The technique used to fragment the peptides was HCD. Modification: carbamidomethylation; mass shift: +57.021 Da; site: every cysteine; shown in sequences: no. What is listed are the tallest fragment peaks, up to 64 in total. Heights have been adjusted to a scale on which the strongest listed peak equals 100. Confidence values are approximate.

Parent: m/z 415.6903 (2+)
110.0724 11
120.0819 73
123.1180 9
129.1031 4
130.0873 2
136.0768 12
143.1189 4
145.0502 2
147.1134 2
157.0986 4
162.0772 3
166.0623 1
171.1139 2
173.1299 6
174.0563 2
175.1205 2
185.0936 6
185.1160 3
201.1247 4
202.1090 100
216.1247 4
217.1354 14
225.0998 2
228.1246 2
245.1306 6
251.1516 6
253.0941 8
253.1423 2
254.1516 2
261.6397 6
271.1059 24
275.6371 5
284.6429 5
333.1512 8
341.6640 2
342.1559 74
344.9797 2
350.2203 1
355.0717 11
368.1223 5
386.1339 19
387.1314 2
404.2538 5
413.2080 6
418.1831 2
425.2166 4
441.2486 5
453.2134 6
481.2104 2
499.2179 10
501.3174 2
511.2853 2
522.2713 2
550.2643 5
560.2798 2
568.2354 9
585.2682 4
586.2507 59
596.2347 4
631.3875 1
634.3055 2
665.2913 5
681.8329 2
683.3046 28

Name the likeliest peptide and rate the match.
FPSIN[Deamidated]HD (very high, 99%)

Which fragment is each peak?
y6^2 at 342.1559; imm. F at 120.0819; y5 at 586.2507; y6 at 683.3046; y2 at 271.1059; y3 at 386.1339; a2 at 217.1354; imm. H at 110.0724; y4 at 499.2179; y5-H2O at 568.2354; y2-H2O at 253.0941; y6-H2O^2 at 333.1512; internal PS at 185.0936; internal SIN[Deamidated]H at 453.2134; b2 at 245.1306; internal PSIN[Deamidated] at 413.2080; internal SI-CO at 173.1299; y3-H2O at 368.1223; internal PSIN[Deamidated]H at 550.2643; y6-H2O at 665.2913; internal PS-CO at 157.0986; internal SI at 201.1247; b5 at 560.2798; y4-H2O at 481.2104

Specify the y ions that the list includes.
y2, y3, y4, y5 and y6.

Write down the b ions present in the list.
b2 and b5.

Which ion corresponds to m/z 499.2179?
The peak at m/z 499.2179 comes from y4, that is, the last 4 residues (INHD), charge 1+.

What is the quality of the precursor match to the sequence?
Calc. m/z 415.6876, error +6.5 ppm.